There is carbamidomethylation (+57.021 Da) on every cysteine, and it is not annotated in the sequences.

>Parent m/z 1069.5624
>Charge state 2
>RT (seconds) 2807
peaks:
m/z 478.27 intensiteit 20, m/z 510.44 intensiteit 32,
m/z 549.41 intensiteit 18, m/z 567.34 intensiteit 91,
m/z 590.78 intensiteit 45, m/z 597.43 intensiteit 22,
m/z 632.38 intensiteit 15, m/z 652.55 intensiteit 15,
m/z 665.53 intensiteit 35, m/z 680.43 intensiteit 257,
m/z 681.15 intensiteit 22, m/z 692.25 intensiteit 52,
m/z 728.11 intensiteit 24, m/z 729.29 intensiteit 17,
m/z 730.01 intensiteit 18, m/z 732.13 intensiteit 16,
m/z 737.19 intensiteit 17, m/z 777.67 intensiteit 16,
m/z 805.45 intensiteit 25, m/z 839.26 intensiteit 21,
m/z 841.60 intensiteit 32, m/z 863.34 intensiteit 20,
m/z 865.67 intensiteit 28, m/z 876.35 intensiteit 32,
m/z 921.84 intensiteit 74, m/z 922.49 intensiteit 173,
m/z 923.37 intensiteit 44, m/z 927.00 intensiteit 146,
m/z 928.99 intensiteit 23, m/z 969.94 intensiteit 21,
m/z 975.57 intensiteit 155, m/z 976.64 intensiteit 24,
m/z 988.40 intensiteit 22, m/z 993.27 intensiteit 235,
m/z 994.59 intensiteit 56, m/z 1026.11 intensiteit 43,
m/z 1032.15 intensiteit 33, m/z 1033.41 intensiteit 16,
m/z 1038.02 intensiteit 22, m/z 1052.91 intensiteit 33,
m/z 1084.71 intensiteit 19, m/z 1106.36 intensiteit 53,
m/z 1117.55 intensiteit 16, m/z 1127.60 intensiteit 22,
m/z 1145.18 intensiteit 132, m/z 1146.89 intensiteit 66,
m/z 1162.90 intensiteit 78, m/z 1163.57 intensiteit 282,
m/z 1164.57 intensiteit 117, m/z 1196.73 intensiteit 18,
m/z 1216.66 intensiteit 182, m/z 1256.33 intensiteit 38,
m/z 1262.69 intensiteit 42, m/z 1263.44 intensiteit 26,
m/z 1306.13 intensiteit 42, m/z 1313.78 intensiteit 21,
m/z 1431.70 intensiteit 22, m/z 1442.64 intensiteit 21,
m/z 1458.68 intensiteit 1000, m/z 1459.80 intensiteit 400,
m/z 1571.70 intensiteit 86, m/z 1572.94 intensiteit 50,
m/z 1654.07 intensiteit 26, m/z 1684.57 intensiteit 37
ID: GIDPALLPVVGIAPEWM(+15.99)SEK (confidence 0.99)
Modified residues: oxidation on M17; Calculated mass: 2137.1129 Da; Precursor mass error: -1.3 ppm; Bonds covered: 11 of 19; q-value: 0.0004
Identified fragments:
y13: 1458.68
y13 13C: 1459.80
y10: 1163.57
b7: 680.43
y8: 993.27
b13: 1216.66
y7: 922.49
b10: 975.57
y17(2+): 927.00
y10 13C: 1164.57
b6: 567.34
y14: 1571.70
y9: 1106.36
y7 13C: 923.37
y11: 1262.69
y4: 510.44
b9: 876.35
b10 13C: 976.64
b12-H2O: 1127.60
b15: 1442.64
b14: 1313.78

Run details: Organisms in this study: Acetobacterium wieringae and Anaerotignum neopropionicum DSM 3847. Experimental condition: strain: Acetobacterium wieringae strain JM + Anaerotignum neopropionicum DSM 3847; material: cell pellet; treatment: carbon monoxide with 20 mM acetate; medium: basal medium with 1 mM formate, 0.1 g/L yeast extract, 20 mM acetate, CO/N2/CO2 (50:30:20) headspace; time: day 4; extract: SDS lysate, in-gel trypsin digest; fraction: gel slice 2. enzyme=trypsin. Instrument: LTQ Orbitrap, CID. MS2 resolution: low (0.5 m/z tolerance).